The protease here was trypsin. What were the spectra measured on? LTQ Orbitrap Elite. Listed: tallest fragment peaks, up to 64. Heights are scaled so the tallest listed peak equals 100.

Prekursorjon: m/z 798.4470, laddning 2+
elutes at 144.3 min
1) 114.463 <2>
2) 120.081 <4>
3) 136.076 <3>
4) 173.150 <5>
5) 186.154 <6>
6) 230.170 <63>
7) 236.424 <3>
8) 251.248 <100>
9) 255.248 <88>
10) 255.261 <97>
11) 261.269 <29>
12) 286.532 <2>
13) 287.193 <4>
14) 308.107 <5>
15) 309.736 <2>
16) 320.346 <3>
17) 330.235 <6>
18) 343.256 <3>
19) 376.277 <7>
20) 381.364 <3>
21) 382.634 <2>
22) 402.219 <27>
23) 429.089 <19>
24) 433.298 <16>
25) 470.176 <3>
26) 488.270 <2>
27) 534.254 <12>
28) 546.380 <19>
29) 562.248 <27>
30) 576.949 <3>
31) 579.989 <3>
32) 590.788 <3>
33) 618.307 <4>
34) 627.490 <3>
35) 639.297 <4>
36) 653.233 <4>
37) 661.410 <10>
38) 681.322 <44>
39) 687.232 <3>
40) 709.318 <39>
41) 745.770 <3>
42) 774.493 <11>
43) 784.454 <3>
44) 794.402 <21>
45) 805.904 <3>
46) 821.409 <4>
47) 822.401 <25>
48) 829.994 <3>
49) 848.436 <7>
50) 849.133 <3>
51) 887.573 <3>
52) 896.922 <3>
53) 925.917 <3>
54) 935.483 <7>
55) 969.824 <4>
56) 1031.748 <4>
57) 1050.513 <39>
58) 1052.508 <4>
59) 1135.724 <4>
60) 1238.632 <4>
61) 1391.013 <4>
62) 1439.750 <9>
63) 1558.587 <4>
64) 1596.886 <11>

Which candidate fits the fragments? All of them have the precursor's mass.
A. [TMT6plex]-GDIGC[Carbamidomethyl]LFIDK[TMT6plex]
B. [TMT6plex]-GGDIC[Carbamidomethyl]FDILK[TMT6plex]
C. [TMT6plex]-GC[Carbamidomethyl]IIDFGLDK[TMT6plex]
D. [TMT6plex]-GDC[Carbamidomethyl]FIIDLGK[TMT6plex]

[TMT6plex]-GDC[Carbamidomethyl]FIIDLGK[TMT6plex], choice D. b and y ions matched to peaks: 3 for A, 2 for B, 4 for C and 13 for D.

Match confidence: 99%
Fragment matches: imm F = 120.081 | tag ion = 230.170 | b1 = 287.193 | y1 = 376.277 | b2 = 402.219 | y2 = 433.298 | a3 = 534.254 | y3 = 546.380 | b3 = 562.248 | y4 = 661.410 | a4 = 681.322 | b4 = 709.318 | y5 = 774.493 | a5 = 794.402 | b5 = 822.401 | y6 = 887.573 | b6 = 935.483 | b7 = 1050.513